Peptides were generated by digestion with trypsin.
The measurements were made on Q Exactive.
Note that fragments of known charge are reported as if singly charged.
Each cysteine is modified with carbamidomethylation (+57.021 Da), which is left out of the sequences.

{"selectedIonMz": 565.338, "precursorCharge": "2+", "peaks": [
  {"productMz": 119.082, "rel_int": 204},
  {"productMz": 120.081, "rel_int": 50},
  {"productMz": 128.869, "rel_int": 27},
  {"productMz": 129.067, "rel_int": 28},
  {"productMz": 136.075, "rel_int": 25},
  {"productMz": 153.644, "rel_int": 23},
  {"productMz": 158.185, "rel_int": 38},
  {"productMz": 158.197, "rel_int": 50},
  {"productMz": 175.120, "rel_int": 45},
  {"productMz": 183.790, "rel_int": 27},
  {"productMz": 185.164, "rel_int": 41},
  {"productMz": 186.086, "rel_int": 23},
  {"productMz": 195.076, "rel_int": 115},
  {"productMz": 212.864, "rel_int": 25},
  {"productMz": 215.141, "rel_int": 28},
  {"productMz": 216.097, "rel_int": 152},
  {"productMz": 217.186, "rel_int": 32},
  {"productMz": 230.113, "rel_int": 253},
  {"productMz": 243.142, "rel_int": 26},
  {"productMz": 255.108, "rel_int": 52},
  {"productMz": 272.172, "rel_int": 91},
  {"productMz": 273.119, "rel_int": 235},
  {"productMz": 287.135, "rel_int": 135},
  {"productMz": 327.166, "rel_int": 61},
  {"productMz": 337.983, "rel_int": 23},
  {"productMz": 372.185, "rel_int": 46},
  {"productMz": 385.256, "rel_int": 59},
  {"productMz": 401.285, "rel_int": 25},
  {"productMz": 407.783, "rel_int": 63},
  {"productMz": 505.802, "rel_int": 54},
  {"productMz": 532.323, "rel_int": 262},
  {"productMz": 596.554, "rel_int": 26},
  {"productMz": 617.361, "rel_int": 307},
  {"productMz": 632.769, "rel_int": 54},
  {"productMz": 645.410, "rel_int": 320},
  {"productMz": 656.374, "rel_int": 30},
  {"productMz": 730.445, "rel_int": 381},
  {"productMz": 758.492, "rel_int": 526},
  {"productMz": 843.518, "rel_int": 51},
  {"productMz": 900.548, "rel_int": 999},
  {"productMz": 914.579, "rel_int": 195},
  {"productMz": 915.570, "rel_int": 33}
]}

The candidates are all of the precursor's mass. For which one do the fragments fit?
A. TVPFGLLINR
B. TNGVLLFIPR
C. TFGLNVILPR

The answer is B. Matched fragment ions of the b and y series: 1 for A, 10 for B and 3 for C.

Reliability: firm
What each peak is: y(6) (758.49) | y(5) (645.41) | y(4) (532.32) | b(3) (273.12) | y(8) (914.58) | b(2) (216.10) | y(2) (272.17) | y(3) (385.26) | b(3)-18 (255.11) | Imm-F (120.08) | b(4) (372.19) | y(1) (175.12)